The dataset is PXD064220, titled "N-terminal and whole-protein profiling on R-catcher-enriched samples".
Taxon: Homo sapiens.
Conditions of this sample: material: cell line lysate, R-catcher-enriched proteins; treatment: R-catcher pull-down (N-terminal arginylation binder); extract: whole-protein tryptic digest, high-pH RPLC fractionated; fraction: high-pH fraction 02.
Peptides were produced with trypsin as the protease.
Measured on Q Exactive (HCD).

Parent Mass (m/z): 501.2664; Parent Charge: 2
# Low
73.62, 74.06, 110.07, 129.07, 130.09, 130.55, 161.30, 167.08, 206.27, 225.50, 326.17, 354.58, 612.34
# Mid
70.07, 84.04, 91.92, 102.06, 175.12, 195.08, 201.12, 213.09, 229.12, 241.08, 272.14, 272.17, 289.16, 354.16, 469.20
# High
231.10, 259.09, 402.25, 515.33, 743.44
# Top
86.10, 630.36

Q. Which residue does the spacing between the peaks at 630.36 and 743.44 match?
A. Delta = 113.08; match: leucine or isoleucine (L/I) (residue mass 113.08).

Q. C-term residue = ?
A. The residue is arginine (R).

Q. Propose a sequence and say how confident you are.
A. EEIDLLNR (99%)

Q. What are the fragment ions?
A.
| m/z | ion |
|---|---|
| 84.04 | immonium E-H2O |
| 86.10 | immonium L/I |
| 102.06 | a1 |
| 175.12 | y1 |
| 201.12 | int ID-CO |
| 229.12 | int ID |
| 231.10 | a2 |
| 241.08 | b2-H2O |
| 259.09 | b2 |
| 272.14 | y2-NH3 |
| 289.16 | y2 |
| 354.16 | b3-H2O |
| 402.25 | y3 |
| 469.20 | b4-H2O |
| 515.33 | y4 |
| 612.34 | y5-H2O |
| 630.36 | y5 |
| 743.44 | y6 |

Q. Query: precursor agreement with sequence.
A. The deviation from the calculated m/z of 501.2667 is -0.7 ppm.

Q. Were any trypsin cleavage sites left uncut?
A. Missed cleavages: none.